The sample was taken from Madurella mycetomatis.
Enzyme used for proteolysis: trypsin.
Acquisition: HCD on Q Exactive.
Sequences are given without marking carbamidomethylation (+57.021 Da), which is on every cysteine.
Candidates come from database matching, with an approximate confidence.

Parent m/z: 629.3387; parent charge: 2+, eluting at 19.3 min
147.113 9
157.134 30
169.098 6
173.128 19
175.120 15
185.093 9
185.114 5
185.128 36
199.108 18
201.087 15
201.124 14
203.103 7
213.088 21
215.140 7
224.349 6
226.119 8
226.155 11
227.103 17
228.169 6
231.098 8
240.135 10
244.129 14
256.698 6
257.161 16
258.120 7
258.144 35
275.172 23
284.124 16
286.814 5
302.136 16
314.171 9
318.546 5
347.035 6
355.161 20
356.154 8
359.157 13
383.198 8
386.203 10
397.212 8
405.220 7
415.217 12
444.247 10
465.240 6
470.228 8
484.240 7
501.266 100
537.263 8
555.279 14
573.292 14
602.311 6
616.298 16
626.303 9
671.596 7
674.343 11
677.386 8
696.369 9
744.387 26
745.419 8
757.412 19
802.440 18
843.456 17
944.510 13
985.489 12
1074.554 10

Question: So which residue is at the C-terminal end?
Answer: K = lysine.

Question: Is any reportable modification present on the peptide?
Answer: None to report.

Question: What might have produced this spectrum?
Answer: LAETVKDPEQK
Assignment confidence: near certain, 99%
Next best: none in contention

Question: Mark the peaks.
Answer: 147.11: y1 | 157.13: a2 | 173.13: internal TV-28 | 185.09: internal DP-28 | 185.13: b2 | 199.11: internal PE-28 | 201.09: internal AE | 201.12: internal TV | 203.10: internal ET-28 | 213.09: internal DP | 227.10: internal PE | 228.17: internal VK | 231.10: internal ET | 244.13: internal KD | 257.16: y2-18 | 258.14: y2-17 | 275.17: y2 | 284.12: internal AET-18 | 302.14: internal AET | 314.17: b3 | 355.16: internal PEQ | 386.20: y3-18 | 397.21: b4-18 | 415.22: b4 | 444.25: internal TVKD | 470.23: internal KDPE | 484.24: y4-17 | 501.27: y4 | 616.30: y5 | 744.39: y6 | 757.41: b7 | 843.46: y7 | 944.51: y8

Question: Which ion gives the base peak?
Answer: Ion: y4. m/z: 501.266. Corresponds to the last 4 residues (PEQK), charge 1+.

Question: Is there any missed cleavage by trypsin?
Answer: 1, namely after K6.

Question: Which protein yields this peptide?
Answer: UTP--glucose-1-phosphate uridylyltransferase (MMYC01_210161, A0A175VPZ3), residues 58 to 68.